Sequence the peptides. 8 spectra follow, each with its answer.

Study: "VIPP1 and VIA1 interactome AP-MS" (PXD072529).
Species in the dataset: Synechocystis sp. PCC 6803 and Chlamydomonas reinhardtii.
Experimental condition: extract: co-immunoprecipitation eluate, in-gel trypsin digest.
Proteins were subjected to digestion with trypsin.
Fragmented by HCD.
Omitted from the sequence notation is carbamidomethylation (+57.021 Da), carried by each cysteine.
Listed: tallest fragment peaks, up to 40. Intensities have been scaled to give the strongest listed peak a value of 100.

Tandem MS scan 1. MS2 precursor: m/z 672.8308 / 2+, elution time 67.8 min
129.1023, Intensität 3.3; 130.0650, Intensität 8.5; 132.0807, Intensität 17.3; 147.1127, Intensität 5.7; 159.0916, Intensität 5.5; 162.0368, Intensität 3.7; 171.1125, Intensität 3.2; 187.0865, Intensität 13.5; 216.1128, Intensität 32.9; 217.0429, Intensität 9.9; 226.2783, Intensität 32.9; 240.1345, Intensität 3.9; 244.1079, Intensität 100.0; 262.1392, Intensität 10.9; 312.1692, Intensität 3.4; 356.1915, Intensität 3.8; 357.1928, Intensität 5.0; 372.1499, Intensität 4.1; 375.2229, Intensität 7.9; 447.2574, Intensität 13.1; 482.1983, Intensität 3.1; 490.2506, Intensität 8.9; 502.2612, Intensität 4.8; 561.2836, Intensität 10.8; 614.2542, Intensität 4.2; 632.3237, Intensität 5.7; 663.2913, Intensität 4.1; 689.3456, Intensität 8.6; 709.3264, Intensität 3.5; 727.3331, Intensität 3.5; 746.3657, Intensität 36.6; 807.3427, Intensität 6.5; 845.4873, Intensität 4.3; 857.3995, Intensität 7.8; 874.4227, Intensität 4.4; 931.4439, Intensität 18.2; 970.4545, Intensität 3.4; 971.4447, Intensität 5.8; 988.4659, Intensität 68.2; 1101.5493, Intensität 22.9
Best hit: GWLGGQGGAADLDK
Confidence in the match: 99%
Molecular formula: C58H89N17O20 | Theoretical neutral mass: 1343.6470 Da | Explained intensity: 72% | Source protein: Chlorophyll a-b binding protein, chloroplastic (lhcb5, Q9FEK6) | Species: Chlamydomonas reinhardtii
Interpreted peaks: y1-18 at 129.1023 | y1 at 147.1127 | imm. W at 159.0916 | internal-LG at 171.1125 | a2 at 216.1128 | b2 at 244.1079 | y2 at 262.1392 | internal-LGGQ at 356.1915 | b3 at 357.1928 | y3 at 375.2229 | y4 at 490.2506 | y5 at 561.2836 | y6 at 632.3237 | y7 at 689.3456 | y8 at 746.3657 | y9-17 at 857.3995 | y9 at 874.4227 | y10 at 931.4439 | y11-17 at 971.4447 | y11 at 988.4659 | y12 at 1101.5493

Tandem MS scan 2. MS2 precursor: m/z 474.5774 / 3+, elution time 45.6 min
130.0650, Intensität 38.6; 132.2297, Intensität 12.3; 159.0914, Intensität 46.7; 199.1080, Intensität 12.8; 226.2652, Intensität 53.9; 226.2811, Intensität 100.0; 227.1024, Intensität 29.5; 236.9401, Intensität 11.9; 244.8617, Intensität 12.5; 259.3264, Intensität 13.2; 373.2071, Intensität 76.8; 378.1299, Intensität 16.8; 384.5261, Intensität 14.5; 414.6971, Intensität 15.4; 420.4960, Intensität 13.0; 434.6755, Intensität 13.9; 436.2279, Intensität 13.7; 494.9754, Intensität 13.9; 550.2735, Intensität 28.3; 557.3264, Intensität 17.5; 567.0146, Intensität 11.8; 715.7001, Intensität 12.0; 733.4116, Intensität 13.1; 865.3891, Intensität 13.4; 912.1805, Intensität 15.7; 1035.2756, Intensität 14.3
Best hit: AVHGANWEALPEK
Confidence in the match: 90%
Molecular formula: C64H96N18O19 | Theoretical neutral mass: 1420.7099 Da | Explained intensity: 37% | Source protein: Alpha-1,4 glucan phosphorylase (PHOA, Q2VA40) | Species: Chlamydomonas reinhardtii
Interpreted peaks: y2-17(2+) at 130.0650 | imm. W at 159.0914 | y3 at 373.2071 | b5 at 436.2279 | b6 at 550.2735 | y5 at 557.3264 | b8 at 865.3891

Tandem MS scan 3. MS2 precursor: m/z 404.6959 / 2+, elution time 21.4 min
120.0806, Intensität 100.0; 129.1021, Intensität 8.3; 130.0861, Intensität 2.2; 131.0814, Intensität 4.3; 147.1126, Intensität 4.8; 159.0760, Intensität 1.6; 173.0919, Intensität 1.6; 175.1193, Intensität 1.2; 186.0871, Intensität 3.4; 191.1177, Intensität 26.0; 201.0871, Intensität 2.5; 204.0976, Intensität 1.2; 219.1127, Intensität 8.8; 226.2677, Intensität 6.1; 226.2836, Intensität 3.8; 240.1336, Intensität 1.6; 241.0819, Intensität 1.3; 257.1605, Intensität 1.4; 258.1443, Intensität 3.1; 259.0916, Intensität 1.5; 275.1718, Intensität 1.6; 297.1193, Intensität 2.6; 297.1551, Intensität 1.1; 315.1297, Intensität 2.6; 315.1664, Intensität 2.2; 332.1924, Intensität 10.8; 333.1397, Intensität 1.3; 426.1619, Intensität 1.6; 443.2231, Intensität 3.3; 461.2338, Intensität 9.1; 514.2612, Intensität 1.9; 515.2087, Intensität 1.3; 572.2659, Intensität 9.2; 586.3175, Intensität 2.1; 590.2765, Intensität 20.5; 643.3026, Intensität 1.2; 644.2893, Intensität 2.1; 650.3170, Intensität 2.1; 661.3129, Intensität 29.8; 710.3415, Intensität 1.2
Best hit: FAEEGQK
Confidence in the match: 99%
Molecular formula: C35H53N9O13 | Theoretical neutral mass: 807.3763 Da | Explained intensity: 89% | Source protein: Uncharacterized protein (CHLRE_03g151650v5, A0A2K3DVQ6) | Species: Chlamydomonas reinhardtii
Interpreted peaks: imm. F at 120.0806 | y1-18 at 129.1021 | y1-17 at 130.0861 | y1 at 147.1126 | internal-AE-28 at 173.0919 | internal-GQ at 186.0871 | a2 at 191.1177 | internal-AE at 201.0871 | b2 at 219.1127 | internal-EE-18 at 241.0819 | y2-18 at 257.1605 | y2-17 at 258.1443 | internal-EE at 259.0916 | y2 at 275.1718 | internal-EGQ-18 at 297.1193 | internal-EGQ at 315.1297 | y3-17 at 315.1664 | y3 at 332.1924 | y4-18 at 443.2231 | y4 at 461.2338 | y5-18 at 572.2659 | y5 at 590.2765 | y6-18 at 643.3026 | y6-17 at 644.2893 | y6 at 661.3129

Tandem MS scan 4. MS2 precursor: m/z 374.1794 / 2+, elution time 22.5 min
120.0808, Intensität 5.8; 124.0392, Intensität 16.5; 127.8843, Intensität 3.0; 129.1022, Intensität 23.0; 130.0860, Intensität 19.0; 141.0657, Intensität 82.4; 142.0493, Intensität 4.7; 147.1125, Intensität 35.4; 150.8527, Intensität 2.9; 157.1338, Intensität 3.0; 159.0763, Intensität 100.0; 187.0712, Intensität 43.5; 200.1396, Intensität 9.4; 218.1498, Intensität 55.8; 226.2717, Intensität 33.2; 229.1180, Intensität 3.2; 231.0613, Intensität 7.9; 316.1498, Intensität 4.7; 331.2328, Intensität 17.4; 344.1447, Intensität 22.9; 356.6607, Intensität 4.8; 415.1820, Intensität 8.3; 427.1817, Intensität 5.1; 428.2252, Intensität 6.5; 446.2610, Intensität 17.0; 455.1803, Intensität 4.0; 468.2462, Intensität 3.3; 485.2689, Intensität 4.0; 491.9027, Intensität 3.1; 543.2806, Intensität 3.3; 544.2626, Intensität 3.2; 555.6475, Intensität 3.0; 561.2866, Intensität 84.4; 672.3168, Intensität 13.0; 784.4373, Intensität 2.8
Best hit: GEDDLAK
Confidence in the match: 99%
Molecular formula: C30H50N8O14 | Theoretical neutral mass: 746.3446 Da | Explained intensity: 71% | Source protein: Chloroplast vesicle-inducing protein in plastids 1 (CHLRE_13g583550v5, Q66YD0) | Species: Chlamydomonas reinhardtii
Interpreted peaks: y1-18 at 129.1022 | y1-17 at 130.0860 | y1 at 147.1125 | a2 at 159.0763 | b2 at 187.0712 | y2-18 at 200.1396 | y2 at 218.1498 | internal-DL at 229.1180 | internal-DD at 231.0613 | y3 at 331.2328 | internal-DDL at 344.1447 | internal-DDLA at 415.1820 | y4 at 446.2610 | y5-18 at 543.2806 | y5-17 at 544.2626 | y5 at 561.2866 | y6-18 at 672.3168

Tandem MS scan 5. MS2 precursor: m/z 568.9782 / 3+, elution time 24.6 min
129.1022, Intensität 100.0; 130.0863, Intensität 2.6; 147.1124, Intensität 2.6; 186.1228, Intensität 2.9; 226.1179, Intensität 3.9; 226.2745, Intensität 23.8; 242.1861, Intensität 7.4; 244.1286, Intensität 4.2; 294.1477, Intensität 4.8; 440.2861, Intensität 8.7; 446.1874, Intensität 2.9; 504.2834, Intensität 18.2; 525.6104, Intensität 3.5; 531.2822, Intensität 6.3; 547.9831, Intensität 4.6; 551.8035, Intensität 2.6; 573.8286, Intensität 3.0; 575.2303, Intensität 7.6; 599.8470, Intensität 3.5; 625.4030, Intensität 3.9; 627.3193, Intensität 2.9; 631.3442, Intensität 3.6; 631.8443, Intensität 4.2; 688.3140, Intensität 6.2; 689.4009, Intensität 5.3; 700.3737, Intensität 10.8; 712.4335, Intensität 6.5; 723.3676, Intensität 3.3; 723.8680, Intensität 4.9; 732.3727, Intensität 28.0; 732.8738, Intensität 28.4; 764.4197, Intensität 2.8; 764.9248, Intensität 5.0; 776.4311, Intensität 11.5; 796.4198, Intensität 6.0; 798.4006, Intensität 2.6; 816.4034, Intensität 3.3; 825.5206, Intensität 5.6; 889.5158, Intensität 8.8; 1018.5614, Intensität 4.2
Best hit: LKSDDKELSGKPLM[Oxidation]K
Confidence in the match: 99%
Molecular formula: C73H129N19O25S | Theoretical neutral mass: 1703.9128 Da | Explained intensity: 82% | Source protein: Elongation factor Tu, chloroplastic (CHLRE_12g516200v5, A8JHX9) | Species: Chlamydomonas reinhardtii
Interpreted peaks: y1-18 at 129.1022 | y1-17 at 130.0863 | y1 at 147.1124 | b2 at 242.1861 | y2 at 294.1477 | y4-64 at 440.2861 | internal-KSDD at 446.1874 | y4 at 504.2834 | y14(3+) at 531.2822 | y10(2+) at 573.8286 | y6-64 at 625.4030 | y11(2+) at 631.3442 | y11(2+) 13C at 631.8443 | y6 at 689.4009 | y13-64(2+) at 700.3737 | y7-64 at 712.4335 | y13-18(2+) at 723.3676 | y13-18(2+) 13C at 723.8680 | y13(2+) at 732.3727 | y13(2+) 13C at 732.8738 | y14-64(2+) at 764.4197 | y14-64(2+) 13C at 764.9248 | y7 at 776.4311 | y14(2+) at 796.4198 | b7-18 at 798.4006 | b7 at 816.4034 | y8-64 at 825.5206 | y8 at 889.5158 | y9 at 1018.5614

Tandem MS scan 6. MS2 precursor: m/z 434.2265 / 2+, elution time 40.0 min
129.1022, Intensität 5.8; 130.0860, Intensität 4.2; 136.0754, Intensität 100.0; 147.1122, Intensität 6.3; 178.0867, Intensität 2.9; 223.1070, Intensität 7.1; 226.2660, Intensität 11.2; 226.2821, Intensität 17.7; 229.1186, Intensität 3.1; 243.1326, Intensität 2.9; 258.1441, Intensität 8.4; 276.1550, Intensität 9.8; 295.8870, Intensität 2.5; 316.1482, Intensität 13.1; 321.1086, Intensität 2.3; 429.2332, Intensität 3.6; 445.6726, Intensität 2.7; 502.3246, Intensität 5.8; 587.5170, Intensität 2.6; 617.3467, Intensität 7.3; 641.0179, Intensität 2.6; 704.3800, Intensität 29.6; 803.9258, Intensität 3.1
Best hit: YSDLIEK
Confidence in the match: 99%
Molecular formula: C39H62N8O14 | Theoretical neutral mass: 866.4385 Da | Explained intensity: 81% | Source protein: Uncharacterized protein (CHLRE_06g258700v5, A0A2K3DMK8) | Species: Chlamydomonas reinhardtii
Interpreted peaks: y1-18 at 129.1022 | y1-17 at 130.0860 | imm. Y at 136.0754 | y1 at 147.1122 | a2 at 223.1070 | internal-DL at 229.1186 | internal-IE at 243.1326 | y2-18 at 258.1441 | y2 at 276.1550 | internal-SDL at 316.1482 | internal-SDLI at 429.2332 | y4 at 502.3246 | y5 at 617.3467 | y6 at 704.3800

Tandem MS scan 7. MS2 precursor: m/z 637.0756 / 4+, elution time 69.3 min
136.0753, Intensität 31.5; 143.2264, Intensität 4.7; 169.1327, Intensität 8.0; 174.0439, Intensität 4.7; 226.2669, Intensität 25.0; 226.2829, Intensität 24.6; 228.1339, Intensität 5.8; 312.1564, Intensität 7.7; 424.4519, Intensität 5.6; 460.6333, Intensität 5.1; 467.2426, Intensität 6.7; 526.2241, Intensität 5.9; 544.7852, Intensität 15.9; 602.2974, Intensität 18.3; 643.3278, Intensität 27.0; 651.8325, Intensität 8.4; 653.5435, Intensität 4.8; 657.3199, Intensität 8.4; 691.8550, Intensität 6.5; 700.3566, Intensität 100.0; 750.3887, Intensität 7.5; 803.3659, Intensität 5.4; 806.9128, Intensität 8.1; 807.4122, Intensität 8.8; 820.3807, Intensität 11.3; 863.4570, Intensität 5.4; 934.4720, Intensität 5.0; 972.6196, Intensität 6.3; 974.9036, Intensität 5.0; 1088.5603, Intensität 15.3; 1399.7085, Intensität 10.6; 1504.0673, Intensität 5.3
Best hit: LSADQAAYINVPVDGPYKPAHYR
Confidence in the match: 90%
Molecular formula: C116H173N31O34 | Theoretical neutral mass: 2544.2761 Da | Explained intensity: 69% | Source protein: Adenosylhomocysteinase (CHLRE_03g204250v5, A8IXE0) | Species: Chlamydomonas reinhardtii
Interpreted peaks: imm. Y at 136.0753 | internal-IN at 228.1339 | internal-PVD at 312.1564 | y12(3+) at 467.2426 | y9(2+) at 544.7852 | y10(2+) at 602.2974 | y5 at 643.3278 | y11(2+) at 651.8325 | b7 at 657.3199 | y12(2+) at 700.3566 | y14(2+) at 806.9128 | y14(2+) 13C at 807.4122 | b8 at 820.3807 | y15(2+) at 863.4570 | y9 at 1088.5603 | y12 at 1399.7085

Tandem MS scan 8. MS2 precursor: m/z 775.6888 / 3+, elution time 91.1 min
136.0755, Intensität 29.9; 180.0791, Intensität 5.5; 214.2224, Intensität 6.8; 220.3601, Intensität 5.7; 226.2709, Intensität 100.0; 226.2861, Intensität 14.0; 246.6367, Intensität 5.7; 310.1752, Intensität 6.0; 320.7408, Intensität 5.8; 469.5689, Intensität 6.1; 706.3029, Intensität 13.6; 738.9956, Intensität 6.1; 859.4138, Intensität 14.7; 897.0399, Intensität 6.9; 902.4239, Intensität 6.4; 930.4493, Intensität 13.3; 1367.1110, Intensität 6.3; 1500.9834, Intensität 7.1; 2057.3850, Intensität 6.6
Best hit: TQEAFEPVYSDGAASYIADYK
Confidence in the match: 90%
Molecular formula: C105H149N23O37 | Theoretical neutral mass: 2324.0485 Da | Explained intensity: 31% | Source protein: Aconitase/3-isopropylmalate dehydratase large subunit alpha/beta/alpha domain-containing protein (CHLRE_01g004500v5, A8JG03) | Species: Chlamydomonas reinhardtii
Interpreted peaks: imm. Y at 136.0755 | y2 at 310.1752 | b6 at 706.3029 | y7 at 859.4138 | b8 at 902.4239 | y8 at 930.4493